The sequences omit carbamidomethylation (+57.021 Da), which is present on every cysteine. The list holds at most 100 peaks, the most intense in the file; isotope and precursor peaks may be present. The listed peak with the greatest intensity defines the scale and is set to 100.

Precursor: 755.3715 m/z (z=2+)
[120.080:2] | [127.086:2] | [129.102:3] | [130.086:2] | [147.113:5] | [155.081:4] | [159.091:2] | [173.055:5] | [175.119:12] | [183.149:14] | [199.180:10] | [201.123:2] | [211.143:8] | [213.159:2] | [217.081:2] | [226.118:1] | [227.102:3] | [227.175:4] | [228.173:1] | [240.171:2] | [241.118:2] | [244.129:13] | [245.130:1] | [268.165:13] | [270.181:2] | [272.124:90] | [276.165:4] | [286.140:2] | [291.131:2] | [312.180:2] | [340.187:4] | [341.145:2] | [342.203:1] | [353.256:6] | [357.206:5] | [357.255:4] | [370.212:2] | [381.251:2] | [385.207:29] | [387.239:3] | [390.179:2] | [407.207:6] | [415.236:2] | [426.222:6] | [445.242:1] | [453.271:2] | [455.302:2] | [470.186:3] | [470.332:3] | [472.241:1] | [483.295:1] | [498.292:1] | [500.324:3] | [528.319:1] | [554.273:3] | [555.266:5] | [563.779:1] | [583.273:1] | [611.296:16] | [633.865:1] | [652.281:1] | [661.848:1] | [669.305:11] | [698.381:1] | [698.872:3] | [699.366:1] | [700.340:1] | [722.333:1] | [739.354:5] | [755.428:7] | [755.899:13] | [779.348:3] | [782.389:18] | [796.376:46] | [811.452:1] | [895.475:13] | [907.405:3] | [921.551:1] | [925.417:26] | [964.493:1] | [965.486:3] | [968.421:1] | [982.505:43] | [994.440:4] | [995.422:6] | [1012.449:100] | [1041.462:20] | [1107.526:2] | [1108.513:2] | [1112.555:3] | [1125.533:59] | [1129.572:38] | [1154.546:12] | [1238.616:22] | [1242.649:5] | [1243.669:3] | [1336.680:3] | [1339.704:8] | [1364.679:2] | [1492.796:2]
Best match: DGVLISEGQGFMTR 99%
Formula: C64H104N18O22S
Monoisotopic mass: 1508.7293 Da
Precursor error: -0.6 ppm
Observed mass: 1508.728 Da
Peak assignments: [(175.119, "y1"), (276.165, "y2"), (407.207, "y3"), (554.273, "y4"), (611.296, "y5"), (739.354, "y6"), (796.376, "y7"), (925.417, "y8"), (1012.449, "y9"), (1125.533, "y10"), (1238.616, "y11"), (173.055, "b2"), (272.124, "b3"), (385.207, "b4"), (498.292, "b5"), (390.179, "y3-NH3"), (722.333, "y6-NH3"), (779.348, "y7-NH3"), (907.405, "y8-H2O"), (994.440, "y9-H2O"), (995.422, "y9-NH3"), (1107.526, "y10-H2O"), (1108.513, "y10-NH3"), (244.129, "a3"), (199.180, "int. LI-CO"), (201.123, "int. IS"), (213.159, "int. VL"), (217.081, "int. SE"), (227.175, "int. LI"), (270.181, "int. GVL"), (120.080, "F immonium"), (245.130, "a3 isotope")]

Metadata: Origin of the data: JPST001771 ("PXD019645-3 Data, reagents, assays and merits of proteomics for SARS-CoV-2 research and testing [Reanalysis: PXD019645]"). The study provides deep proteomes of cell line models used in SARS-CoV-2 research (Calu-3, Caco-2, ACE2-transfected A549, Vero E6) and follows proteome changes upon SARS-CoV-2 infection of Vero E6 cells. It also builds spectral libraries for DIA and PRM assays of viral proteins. Conditions of this sample: material: cells. The peptides result from digestion with trypsin. The experiment used Orbitrap Fusion Lumos as its mass spectrometer.